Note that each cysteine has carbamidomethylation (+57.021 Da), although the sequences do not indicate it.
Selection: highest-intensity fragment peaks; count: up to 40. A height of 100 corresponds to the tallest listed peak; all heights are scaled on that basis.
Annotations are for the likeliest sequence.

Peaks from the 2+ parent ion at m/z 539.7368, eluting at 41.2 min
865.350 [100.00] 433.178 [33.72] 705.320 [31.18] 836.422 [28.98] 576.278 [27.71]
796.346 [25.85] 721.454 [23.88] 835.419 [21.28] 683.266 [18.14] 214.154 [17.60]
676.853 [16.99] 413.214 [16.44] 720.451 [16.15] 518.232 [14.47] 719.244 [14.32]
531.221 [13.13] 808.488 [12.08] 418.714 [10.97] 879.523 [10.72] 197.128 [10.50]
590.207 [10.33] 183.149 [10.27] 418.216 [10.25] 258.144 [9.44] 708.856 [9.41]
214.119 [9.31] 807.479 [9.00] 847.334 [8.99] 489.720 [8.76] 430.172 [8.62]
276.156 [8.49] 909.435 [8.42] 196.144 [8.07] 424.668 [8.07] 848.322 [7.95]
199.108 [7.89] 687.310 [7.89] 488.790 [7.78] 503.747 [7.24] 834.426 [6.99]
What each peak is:
- y2 +EK, 276.156
- y3 +H, 413.214
- y4 +Y, 576.278
- y5 +E, 705.320
- y6 +C, 865.350
- y6++, 433.178
- y7++ +I, 489.720
- b2 +[Carbamyl]-GI, 214.119
- y2-H2O, 258.144
- y5-H2O, 687.310
- y6-H2O, 847.334
- y6-NH3, 848.322
- y6-NH3++, 424.668
- p-NH3++, 531.221
- int. EYH, 430.172
Best match: [Carbamyl]-GICEYHEK
Match confidence: 99%
Modified residues: carbamylation on the N-terminus
Molecular formula: C45H67N13O16S
Share of listed intensity explained: 47%
Taxon: Homo sapiens
Neutral mass: 1077.459 Da
Order taken from the database: E7-K8

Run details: Sample from Homo sapiens. Experimental condition: material: cell lysate tryptic digest; method: 1D RP UHPLC-MS/MS, 360 min gradient. The sample was digested using trypsin. Ions fragmented via HCD.